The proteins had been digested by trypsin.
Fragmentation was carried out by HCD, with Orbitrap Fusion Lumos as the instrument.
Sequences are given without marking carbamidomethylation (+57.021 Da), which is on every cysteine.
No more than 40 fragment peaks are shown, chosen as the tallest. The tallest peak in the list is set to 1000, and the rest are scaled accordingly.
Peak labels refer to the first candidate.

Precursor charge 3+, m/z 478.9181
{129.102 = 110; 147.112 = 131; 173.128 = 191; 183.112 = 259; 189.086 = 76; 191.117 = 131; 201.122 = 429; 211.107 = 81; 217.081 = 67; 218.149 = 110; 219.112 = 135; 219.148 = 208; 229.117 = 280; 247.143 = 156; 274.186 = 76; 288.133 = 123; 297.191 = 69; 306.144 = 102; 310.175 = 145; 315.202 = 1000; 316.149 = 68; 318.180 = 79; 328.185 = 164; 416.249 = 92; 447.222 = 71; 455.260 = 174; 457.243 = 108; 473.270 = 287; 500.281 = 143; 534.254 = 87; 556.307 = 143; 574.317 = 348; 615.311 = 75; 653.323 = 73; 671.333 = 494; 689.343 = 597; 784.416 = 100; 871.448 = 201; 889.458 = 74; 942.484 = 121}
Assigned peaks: y1 +K (147.112) | y2 +A (218.149) | y3 +P (315.202) | y4 +T (416.249) | y5 +G (473.270) | y6 +T (574.317) | y7 +D (689.343) | y9 +SI (889.458) | b2 +EV (229.117) | b3 +V (328.185) | y1-H2O (129.102) | y3-H2O (297.191) | y5-H2O (455.260) | y6-H2O (556.307) | y7-H2O (671.333) | y8-H2O (784.416) | y9-H2O (871.448) | y10-H2O (942.484) | b2-H2O (211.107) | b3-H2O (310.175) | b4-H2O (457.243) | b6-H2O (615.311) | a2 (201.122) | internal DT-CO (189.086) | internal FA-CO (191.117) | internal DT (217.081) | internal FA (219.112) | internal VF-CO (219.148) | internal VF (247.143) | internal FAS-H2O (288.133) | internal FAS (306.144) | internal SID (316.149) | internal VFA (318.180)
Peptide: EVVFASIDTGTPAK [0.99]
PTMs: none
Formula: C64H103N15O22
Precursor error: -5.4 ppm
Matched intensity: 88%
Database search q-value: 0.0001
Precursor neutral mass: 1433.732 Da
Order not shown by the fragments: E1-V2, F4-A5, S6-I7